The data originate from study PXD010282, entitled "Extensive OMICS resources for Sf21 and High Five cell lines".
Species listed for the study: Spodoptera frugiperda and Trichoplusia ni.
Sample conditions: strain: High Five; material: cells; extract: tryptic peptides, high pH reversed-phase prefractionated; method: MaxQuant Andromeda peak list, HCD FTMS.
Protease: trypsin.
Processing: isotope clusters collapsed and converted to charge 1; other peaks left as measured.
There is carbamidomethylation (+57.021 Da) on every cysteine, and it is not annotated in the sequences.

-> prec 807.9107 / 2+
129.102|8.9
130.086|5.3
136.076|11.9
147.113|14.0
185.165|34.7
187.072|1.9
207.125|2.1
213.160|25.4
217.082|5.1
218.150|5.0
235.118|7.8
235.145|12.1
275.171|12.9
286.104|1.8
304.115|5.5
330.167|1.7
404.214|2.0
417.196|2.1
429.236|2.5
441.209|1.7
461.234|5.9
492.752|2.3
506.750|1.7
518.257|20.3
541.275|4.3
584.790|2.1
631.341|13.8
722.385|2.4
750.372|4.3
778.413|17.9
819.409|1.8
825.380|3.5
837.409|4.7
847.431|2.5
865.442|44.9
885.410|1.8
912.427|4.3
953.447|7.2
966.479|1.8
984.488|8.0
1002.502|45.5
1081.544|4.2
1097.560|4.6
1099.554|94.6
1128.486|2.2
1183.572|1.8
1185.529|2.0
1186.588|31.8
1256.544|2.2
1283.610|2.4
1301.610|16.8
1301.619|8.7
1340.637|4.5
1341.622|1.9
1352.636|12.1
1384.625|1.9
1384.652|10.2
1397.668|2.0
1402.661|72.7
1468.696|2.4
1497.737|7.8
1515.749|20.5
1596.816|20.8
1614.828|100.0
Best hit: VLTDSPHSFLGGEGAK
Assignment confidence: very high
Competing matches: nothing close
Modified residues: none | Chemical formula: C71H111N19O24 | Theoretical neutral mass: 1613.8049 Da | Mass error: +1.2 ppm | Protein's organism: Trichoplusia ni | Neutral mass: 1613.807 Da
Annotated peaks:
129.102|8.9 "y1-H2O"
130.086|5.3 "y1-NH3"
136.076|11.9 "unknown"
147.113|14.0 "y1"
185.165|34.7 "a2"
187.072|1.9 "GE internal"
207.125|2.1 "PH-CO internal"
213.160|25.4 "b2"
217.082|5.1 "TD internal"
218.150|5.0 "y2"
235.118|7.8 "PH internal"
235.145|12.1 "unknown"
275.171|12.9 "y3"
286.104|1.8 "TDS-H2O internal"
304.115|5.5 "TDS internal"
330.167|1.7 "LTD internal"
404.214|2.0 "y4"
417.196|2.1 "LTDS internal"
429.236|2.5 "b4"
441.209|1.7 "unknown"
461.234|5.9 "y5"
492.752|2.3 "unknown"
506.750|1.7 "unknown"
518.257|20.3 "y6"
541.275|4.3 "y11-H2O²⁺"
584.790|2.1 "y12-H2O²⁺"
631.341|13.8 "y7"
722.385|2.4 "a7"
750.372|4.3 "b7"
778.413|17.9 "y8"
819.409|1.8 "b8-H2O"
825.380|3.5 "unknown"
837.409|4.7 "b8"
847.431|2.5 "y9-H2O"
865.442|44.9 "y9"
885.410|1.8 "unknown"
912.427|4.3 "unknown"
953.447|7.2 "unknown"
966.479|1.8 "unknown"
984.488|8.0 "b9"
1002.502|45.5 "y10"
1081.544|4.2 "y11-H2O"
1097.560|4.6 "b10"
1099.554|94.6 "y11"
1128.486|2.2 "unknown"
1183.572|1.8 "unknown"
1185.529|2.0 "unknown"
1186.588|31.8 "y12"
1256.544|2.2 "unknown"
1283.610|2.4 "y13-H2O"
1301.610|16.8 "y13"
1301.619|8.7 "unknown"
1340.637|4.5 "b13"
1341.622|1.9 "unknown"
1352.636|12.1 "unknown"
1384.625|1.9 "unknown"
1384.652|10.2 "y14-H2O"
1397.668|2.0 "b14"
1402.661|72.7 "y14"
1468.696|2.4 "b15"
1497.737|7.8 "y15-H2O"
1515.749|20.5 "y15"
1596.816|20.8 "unknown"
1614.828|100.0 "unknown"